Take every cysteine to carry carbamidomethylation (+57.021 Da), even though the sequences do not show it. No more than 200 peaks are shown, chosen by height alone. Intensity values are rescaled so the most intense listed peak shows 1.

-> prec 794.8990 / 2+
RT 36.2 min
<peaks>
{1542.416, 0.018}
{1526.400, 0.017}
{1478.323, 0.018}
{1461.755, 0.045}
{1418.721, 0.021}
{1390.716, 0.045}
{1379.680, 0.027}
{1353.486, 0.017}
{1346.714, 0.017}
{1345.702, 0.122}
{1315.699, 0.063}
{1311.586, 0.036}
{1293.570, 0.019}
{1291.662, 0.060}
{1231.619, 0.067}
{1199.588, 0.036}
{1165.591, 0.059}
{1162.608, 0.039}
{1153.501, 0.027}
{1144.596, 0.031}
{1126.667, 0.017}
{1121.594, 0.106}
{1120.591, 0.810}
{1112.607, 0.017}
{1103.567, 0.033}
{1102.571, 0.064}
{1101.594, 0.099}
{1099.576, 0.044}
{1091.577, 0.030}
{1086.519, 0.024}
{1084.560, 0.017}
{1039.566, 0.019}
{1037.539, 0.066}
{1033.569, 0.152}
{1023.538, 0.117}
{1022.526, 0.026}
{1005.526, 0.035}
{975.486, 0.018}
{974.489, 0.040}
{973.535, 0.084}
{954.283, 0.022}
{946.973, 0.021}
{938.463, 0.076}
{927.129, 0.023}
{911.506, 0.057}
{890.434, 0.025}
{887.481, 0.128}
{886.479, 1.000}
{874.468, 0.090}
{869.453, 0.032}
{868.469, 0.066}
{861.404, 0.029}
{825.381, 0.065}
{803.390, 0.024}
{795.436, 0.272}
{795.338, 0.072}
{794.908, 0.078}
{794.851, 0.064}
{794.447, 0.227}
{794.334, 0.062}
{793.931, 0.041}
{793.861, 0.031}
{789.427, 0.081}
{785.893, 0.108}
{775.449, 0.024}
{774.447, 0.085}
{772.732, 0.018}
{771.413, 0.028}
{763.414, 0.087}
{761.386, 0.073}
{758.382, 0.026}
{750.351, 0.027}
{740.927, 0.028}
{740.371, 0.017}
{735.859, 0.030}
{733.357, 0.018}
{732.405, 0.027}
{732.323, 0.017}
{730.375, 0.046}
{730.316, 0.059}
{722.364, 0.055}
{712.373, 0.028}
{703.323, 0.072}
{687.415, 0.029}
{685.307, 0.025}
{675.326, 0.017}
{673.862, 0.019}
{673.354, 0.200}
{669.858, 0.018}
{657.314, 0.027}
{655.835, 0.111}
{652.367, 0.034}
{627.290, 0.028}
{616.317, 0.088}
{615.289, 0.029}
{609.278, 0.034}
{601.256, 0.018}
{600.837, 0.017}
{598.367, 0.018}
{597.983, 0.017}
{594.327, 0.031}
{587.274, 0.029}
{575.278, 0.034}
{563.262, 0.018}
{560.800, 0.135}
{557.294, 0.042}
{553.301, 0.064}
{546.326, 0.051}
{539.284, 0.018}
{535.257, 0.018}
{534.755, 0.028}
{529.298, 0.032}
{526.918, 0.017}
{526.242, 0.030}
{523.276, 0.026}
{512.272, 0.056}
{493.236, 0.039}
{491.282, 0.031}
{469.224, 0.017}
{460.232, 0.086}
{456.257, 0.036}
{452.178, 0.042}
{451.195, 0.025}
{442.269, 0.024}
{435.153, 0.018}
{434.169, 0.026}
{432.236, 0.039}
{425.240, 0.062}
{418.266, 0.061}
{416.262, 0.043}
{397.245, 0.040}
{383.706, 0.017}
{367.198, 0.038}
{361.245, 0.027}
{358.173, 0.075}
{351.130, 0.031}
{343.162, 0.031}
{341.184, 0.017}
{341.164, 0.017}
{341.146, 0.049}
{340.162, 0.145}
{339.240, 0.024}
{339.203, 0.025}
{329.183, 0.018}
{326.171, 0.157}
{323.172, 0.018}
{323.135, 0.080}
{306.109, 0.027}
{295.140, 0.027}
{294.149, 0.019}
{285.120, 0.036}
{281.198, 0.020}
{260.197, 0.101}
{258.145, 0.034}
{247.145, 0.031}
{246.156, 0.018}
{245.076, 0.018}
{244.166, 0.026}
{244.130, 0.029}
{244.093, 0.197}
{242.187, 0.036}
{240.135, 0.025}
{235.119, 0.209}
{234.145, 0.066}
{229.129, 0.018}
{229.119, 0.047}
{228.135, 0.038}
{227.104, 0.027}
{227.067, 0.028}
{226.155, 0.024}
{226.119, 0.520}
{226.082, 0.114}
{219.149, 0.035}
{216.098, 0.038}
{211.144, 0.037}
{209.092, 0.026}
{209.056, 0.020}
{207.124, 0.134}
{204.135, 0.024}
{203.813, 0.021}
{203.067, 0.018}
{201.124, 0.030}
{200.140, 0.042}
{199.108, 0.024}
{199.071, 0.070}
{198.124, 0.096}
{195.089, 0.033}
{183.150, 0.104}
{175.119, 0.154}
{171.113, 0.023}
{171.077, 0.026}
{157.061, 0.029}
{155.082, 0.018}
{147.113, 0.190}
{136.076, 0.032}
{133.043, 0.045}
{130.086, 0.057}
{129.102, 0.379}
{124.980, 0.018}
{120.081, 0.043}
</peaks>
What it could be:
1. ENPQPHPGWQGTLK | firm
Modified residues: none | Elemental formula: C71H105N21O21 | Precursor error: +2.6 ppm | Bonds covered: 13 of 13 | Organism: Homo sapiens
Peak labels:
y8: 886.48
y10: 1120.59
PQ internal: 226.12
y1-H2O: 129.10
PH internal: 235.12
y12 2+: 673.35
b2: 244.09
y1: 147.11
NPQ internal: 340.16
y10 2+: 560.80
PH-CO internal: 207.12
y8 isotope: 887.48
y12: 1345.70
y9: 1023.54
b2-H2O: 226.08
parent-H2O 2+: 785.89
y10 isotope: 1121.59
y2: 260.20
PQ-CO internal: 198.12
y11-NH3 2+: 616.32
PQPH internal: 460.23
y7: 789.43
b3-H2O: 323.14
b6: 703.32
y11-NH3: 1231.62
y8-H2O: 868.47
y10-H2O: 1102.57
y4: 418.27
y1-NH3: 130.09
y9 2+: 512.27
y5: 546.33
b3: 341.15
y13 2+: 730.38
b4-NH3: 452.18
a2: 216.10
b12-H2O: 1311.59
y2-H2O: 242.19
y9-H2O: 1005.53
y10-H2O isotope: 1103.57
y5-NH3: 529.30
y8-NH3: 869.45
PGWQG internal: 526.24
y7-H2O: 771.41
PGWQGT internal: 627.29
b2-NH3: 227.07
y6: 732.41
y3: 361.25
b6-H2O: 685.31
b4-H2O: 451.20
y12 2+ isotope: 673.86
PG internal: 155.08
PQP internal: 323.17
y12 isotope: 1346.71
PGW internal: 341.16
a6: 675.33

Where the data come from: Taxonomy: Homo sapiens. Experimental condition: clinical group: histologically normal; time: fetal; material: gut; extract: basic reversed-phase peptide fractionation; method: basic reversed-phase fractionation, LTQ Orbitrap Elite; fraction: 02. Fragment ions were generated by HCD.